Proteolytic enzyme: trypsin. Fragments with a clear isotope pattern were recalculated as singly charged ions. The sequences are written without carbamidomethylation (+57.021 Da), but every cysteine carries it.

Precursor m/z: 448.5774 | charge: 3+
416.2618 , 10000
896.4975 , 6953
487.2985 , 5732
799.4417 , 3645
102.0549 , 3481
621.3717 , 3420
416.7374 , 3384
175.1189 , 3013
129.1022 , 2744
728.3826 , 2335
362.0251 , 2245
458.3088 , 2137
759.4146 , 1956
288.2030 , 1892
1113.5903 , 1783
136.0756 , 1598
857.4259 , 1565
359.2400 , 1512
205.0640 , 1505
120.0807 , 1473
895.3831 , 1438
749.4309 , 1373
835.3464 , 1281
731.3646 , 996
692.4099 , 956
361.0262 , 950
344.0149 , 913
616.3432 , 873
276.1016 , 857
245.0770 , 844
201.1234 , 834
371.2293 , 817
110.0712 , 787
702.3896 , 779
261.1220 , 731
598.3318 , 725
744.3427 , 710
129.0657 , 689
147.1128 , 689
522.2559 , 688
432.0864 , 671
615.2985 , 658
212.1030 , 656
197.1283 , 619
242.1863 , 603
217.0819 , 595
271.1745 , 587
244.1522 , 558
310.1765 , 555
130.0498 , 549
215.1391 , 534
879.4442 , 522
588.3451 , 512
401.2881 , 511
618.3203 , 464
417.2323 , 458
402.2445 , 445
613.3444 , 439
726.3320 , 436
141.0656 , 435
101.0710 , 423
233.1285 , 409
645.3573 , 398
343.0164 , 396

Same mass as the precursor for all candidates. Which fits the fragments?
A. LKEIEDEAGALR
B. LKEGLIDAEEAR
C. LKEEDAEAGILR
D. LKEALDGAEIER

The answer is A.

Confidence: secure
Marked peaks: [(102.0549, "immonium E"), (175.1189, "y1"), (242.1863, "b2"), (244.1522, "y5++"), (271.1745, "y2-NH3"), (288.2030, "y2"), (359.2400, "y3"), (371.2293, "b3"), (416.2618, "y4"), (487.2985, "y5"), (598.3318, "y6-H2O"), (616.3432, "y6"), (728.3826, "b6"), (731.3646, "y7"), (857.4259, "b7")]